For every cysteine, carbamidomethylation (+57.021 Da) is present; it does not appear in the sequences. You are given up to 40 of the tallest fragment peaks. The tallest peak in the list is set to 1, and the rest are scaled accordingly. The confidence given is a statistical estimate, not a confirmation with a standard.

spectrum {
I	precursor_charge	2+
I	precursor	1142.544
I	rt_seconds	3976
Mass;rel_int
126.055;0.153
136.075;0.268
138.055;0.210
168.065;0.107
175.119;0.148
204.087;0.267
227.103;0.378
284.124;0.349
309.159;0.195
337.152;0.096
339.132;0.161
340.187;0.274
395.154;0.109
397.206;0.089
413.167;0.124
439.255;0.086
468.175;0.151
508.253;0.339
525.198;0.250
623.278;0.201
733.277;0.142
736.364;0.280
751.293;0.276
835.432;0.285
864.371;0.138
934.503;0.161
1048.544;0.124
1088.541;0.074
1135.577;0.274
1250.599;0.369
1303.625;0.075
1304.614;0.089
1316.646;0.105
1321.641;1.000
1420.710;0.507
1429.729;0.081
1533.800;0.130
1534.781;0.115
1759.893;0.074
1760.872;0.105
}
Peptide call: [+27.9949]-FYEGPELVADSNVVLDTTMR
Confidence: probable
Mods: formylation on the N-terminus; Cleavages seen: 15 of 19; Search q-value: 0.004; From protein: Cartilage oligomeric matrix protein (COMP, P49747); Location: 699-718; Precursor neutral mass: 2283.073 Da; Stretches of unproven order: F1-Y2, P5-E6, T17-M19
Peaks accounted for: [(175.119, "y1"), (508.253, "y4"), (623.278, "y5"), (736.364, "y6"), (835.432, "y7"), (934.503, "y8"), (1048.544, "y9"), (1135.577, "y10"), (1250.599, "y11"), (1321.641, "y12"), (1420.710, "y13"), (1533.800, "y14"), (1759.893, "y16"), (339.132, "b2"), (468.175, "b3"), (525.198, "b4"), (751.293, "b6"), (864.371, "b7"), (1303.625, "y12-H2O"), (1304.614, "y12-NH3"), (733.277, "b6-H2O"), (227.103, "internal PE"), (284.124, "internal EGP"), (340.187, "internal PEL"), (397.206, "internal GPEL"), (413.167, "internal EGPE"), (439.255, "internal PELV"), (136.075, "imm Y")]

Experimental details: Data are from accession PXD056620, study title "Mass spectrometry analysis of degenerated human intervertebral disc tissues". This sample is of Homo sapiens origin. The sample: material: intervertebral disc; clinical group: degenerative disc disease. Enzyme used for proteolysis: trypsin. Data were collected with HCD fragmentation on Q Exactive HF.